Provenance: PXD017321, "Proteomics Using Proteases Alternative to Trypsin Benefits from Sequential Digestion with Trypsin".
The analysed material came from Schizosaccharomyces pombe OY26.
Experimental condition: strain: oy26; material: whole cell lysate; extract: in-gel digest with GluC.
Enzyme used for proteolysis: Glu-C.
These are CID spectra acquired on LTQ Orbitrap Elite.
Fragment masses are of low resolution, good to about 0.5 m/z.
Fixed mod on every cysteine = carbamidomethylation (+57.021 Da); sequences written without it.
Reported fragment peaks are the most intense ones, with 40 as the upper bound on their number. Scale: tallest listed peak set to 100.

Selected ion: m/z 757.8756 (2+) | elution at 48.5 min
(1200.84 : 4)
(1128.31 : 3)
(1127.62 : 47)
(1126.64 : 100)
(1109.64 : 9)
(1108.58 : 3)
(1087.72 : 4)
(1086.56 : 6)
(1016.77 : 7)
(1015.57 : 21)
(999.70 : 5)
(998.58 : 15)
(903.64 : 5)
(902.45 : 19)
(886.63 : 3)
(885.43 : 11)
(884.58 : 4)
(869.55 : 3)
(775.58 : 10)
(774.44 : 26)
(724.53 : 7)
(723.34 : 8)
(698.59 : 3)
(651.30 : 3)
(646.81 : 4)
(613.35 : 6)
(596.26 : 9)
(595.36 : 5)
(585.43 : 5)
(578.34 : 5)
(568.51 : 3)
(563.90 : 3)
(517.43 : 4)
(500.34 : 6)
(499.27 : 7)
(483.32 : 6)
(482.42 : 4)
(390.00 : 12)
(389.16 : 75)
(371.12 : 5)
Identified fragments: b11 = 1126.64 | y4 = 389.16 | b11 13C = 1127.62 | y7 = 774.44 | y9 = 1015.57 | y8 = 902.45 | b10 = 998.58 | y4 13C = 390.00 | y8-NH3 = 885.43 | y7 13C = 775.58 | b7-NH3 = 596.26 | b11-NH3 = 1109.64 | b8-H2O = 723.34 | b7 = 613.35 | b6-NH3 = 483.32 | y10 = 1086.56 | y4-H2O = 371.12 | b7-H2O = 595.36 | b10 13C = 999.70 | y8 13C = 903.64 | a7 = 585.43 | y8-H2O = 884.58 | b6-H2O = 482.42 | y10 13C = 1087.72 | b11-H2O = 1108.58 | b9 = 869.55 | y12^2 = 651.30 | y8-NH3 13C = 886.63
Candidate sequences:
1. AAATNALQKEQPSGE, 0.99
Error: -0.4 ppm
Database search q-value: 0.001
Protein match: Cytochrome c oxidase polypeptide 5, mitochondrial (cox5, O74988)
Position in protein: 26-40
Organism: Schizosaccharomyces pombe
Peptide ends: one end was not made by the enzyme
Stretches of unproven order: T4-N5, P12-E15